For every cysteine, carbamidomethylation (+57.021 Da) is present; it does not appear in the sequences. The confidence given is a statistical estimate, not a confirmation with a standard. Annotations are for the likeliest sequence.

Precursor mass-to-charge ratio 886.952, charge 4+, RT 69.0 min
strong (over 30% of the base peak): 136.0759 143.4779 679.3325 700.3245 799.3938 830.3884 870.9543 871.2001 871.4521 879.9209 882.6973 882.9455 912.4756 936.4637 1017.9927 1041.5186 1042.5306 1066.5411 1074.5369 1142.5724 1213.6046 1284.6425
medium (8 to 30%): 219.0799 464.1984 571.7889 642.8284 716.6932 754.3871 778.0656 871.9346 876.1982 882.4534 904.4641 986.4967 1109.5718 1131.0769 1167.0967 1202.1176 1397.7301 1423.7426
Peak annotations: imm. Y = 136.0759; b_2 = 219.0799; y_4 = 464.1984; y_10++ = 571.7889; y_12++ = 642.8284; y_6 = 700.3245; b_19+++ = 716.6932; b_20+++ = 754.3871; b_21+++ = 778.0656; y_7 = 799.3938; b_15++ = 830.3884; p-CH4SO++++ = 870.9543; p-CH4SO++++ M+1 = 871.2001; p-CH4SO++++ M+2 = 871.4521; b_16++ = 879.9209; p-H2O++++ = 882.4534; p-NH3++++ = 882.6973; p-NH3++++ M+1 = 882.9455; y_8 = 912.4756; b_17++ = 936.4637; b_18++ = 1017.9927; y_9 = 1041.5186; y_9 M+1 = 1042.5306; b_19++ = 1074.5369; y_30+++ = 1109.5718; b_20++ = 1131.0769; y_10 = 1142.5724; b_22++ = 1202.1176; y_11 = 1213.6046; y_12 = 1284.6425; y_13 = 1397.7301
Best match: AM(ox)NGVTEKDRPSVEEVIYLLAATELVHVDSDK 90%
Mods: oxidation on M2; Explained intensity: 87%; Bonds covered: 14 of 31; Protein's organism: Caenorhabditis elegans; Stretches of unproven order: A1-M2, N3-E15, H27-V28, D29-K32

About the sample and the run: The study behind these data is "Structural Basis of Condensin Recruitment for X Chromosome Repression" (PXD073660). The sample material stems from Caenorhabditis elegans. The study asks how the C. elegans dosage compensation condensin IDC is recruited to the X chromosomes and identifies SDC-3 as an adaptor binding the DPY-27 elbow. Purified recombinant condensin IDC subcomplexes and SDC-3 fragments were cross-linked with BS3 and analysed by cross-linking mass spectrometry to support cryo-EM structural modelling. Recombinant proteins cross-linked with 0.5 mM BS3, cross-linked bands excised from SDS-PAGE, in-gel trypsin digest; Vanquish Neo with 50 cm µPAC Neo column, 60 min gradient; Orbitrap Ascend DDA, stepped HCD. Digestion protease: trypsin. Spectra from Orbitrap Ascend.